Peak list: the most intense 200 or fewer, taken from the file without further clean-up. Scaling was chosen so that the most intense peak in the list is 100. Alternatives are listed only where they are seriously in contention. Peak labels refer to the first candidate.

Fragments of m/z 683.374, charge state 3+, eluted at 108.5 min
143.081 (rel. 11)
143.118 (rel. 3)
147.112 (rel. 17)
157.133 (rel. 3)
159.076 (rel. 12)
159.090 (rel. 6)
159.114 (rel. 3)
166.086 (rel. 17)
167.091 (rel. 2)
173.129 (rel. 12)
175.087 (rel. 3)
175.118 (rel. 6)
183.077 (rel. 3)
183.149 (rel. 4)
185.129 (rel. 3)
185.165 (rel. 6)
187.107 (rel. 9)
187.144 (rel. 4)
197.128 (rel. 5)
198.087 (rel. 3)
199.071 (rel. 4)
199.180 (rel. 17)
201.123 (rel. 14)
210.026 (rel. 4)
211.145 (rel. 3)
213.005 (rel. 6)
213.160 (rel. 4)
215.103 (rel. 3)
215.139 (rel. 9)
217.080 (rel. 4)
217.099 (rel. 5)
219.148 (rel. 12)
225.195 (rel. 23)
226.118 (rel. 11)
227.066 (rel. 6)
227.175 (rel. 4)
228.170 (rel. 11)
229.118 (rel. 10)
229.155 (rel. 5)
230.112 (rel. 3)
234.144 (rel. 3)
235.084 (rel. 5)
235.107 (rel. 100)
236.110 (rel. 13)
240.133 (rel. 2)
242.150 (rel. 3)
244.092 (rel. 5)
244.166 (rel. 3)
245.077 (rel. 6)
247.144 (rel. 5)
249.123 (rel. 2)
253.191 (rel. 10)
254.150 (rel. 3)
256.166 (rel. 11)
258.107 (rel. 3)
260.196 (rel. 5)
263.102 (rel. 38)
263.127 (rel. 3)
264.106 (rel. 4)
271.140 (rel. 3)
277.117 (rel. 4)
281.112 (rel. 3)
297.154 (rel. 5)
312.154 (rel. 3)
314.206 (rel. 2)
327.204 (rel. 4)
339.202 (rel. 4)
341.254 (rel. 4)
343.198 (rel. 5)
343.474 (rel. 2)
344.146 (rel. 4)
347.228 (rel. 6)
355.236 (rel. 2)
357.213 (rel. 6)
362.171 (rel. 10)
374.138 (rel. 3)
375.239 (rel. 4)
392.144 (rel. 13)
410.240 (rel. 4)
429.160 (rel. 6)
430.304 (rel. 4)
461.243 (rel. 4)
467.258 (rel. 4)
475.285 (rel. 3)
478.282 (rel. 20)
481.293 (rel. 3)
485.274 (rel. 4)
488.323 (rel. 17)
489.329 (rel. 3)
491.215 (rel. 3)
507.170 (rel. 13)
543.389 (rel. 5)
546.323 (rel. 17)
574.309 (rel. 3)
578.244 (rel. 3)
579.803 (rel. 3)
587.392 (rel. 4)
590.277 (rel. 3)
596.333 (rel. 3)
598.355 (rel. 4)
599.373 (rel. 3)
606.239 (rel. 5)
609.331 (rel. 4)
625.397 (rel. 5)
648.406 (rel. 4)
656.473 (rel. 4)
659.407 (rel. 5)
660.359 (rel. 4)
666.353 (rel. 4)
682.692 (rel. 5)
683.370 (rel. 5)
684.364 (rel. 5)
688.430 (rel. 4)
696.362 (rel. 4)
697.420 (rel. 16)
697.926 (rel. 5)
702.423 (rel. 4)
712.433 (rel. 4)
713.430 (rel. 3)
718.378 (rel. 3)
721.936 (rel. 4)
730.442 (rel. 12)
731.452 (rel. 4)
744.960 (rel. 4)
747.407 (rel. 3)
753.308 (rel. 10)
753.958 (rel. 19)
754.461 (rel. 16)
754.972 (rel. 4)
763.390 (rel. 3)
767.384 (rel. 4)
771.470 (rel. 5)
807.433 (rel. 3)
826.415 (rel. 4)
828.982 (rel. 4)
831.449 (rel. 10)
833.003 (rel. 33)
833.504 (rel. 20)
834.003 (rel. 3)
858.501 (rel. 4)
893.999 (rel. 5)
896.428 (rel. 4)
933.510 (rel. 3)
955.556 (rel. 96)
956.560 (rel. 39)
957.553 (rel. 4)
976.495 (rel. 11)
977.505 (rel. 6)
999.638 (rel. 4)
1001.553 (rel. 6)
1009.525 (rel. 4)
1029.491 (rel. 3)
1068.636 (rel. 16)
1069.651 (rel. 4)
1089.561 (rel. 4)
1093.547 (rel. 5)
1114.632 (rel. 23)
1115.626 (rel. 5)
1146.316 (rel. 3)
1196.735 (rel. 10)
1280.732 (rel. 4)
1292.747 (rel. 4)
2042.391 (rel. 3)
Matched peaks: y1 at 147.11, y2 at 234.14, y3 at 347.23, y4 at 475.29, y5 at 546.32, y6 at 659.41, y7 at 730.44, y8 at 858.50, y9 at 955.56, y9²⁺ at 478.28, y10 at 1068.64, y11 at 1196.74, y12²⁺ at 648.41, y13²⁺ at 721.94, y14²⁺ at 771.47, y15²⁺ at 828.98, b2 at 263.10, b3 at 392.14, b4 at 507.17, b5 at 606.24, b6 at 753.31, b9 at 1093.55, y7-H2O at 712.43, y7-NH3²⁺ at 357.21, b3-H2O at 374.14, a2 at 235.11, a5 at 578.24, precursor³⁺ at 683.37, AI-CO internal at 157.13, LS-CO internal at 173.13, IP-CO internal at 183.15, AI internal at 185.13, DV-CO internal at 187.11, LS internal at 201.12, IP internal at 211.15, DV internal at 215.10, ED-CO internal at 217.08, VF-CO internal at 219.15, PQ internal at 226.12, ED-H2O internal at 227.07, VK internal at 228.17, QL internal at 242.15, ED internal at 245.08, VF internal at 247.14, FE-CO internal at 249.12, AIA internal at 256.17, FE internal at 277.12, PQA internal at 297.15, IPQ internal at 339.20, VKI internal at 341.25, EDV internal at 344.15, DVF internal at 362.17, FVK internal at 375.24, IPQA internal at 410.24, FVKI internal at 488.32, FEDV internal at 491.22, PQAIAQ internal at 609.33, a2 iso1 at 236.11, b2 iso1 at 264.11, FVKI internal iso1 at 489.33, y7-H2O iso1 at 713.43, y9 iso1 at 956.56
Possible sequences:
* DFEDVFVKIPQAIAQLSK | 99%
Cleavages seen: 16 of 17; Residues whose order the peaks leave open: D1-F2

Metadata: Sample from Homo sapiens. Conditions of this sample: material: lung tissue; clinical group: adjacent non-malignant lung tissue; method: nanoLC-MS/MS, Q Exactive Plus, data-dependent, label-free. Fragmentation = HCD.